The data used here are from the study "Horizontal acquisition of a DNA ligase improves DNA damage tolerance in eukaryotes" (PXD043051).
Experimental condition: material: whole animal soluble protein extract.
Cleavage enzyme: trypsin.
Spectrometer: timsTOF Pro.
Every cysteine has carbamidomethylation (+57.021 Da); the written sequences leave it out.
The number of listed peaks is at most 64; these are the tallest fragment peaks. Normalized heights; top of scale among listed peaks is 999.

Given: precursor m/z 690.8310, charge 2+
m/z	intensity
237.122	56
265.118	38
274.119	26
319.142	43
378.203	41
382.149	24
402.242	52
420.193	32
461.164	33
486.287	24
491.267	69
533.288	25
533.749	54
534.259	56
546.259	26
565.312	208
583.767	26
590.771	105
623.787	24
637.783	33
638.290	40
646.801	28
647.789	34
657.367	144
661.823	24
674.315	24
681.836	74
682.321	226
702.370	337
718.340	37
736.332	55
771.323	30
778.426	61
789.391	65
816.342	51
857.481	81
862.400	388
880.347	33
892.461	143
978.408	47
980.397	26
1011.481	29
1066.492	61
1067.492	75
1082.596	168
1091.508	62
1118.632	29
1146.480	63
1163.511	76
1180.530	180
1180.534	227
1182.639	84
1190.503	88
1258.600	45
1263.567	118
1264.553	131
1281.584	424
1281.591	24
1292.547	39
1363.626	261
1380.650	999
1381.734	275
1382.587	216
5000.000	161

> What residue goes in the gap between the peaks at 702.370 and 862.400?
gap=160.030; residue=cysteine (C) with carbamidomethylation; residue mass=160.031

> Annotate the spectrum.
precursor 1380.650, y10 1281.584, y6 862.400, y5 702.370, y9 1180.534, precursor-NH3^2+ 682.321, y4 565.312, y10-NH3 1264.553, y10-H2O 1263.567, y9^2+ 590.771, y9-NH3 1163.511, y8 M+1 1067.492, y8 1066.492, y8^2+ 533.749, y3 402.242, b7 816.342, NGF internal 319.142, CHY internal 461.164

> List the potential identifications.
VTNGFCHYLNR
Match confidence: 0.99

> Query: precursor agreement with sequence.
Calculated m/z: 690.8275; error: +5.1 ppm.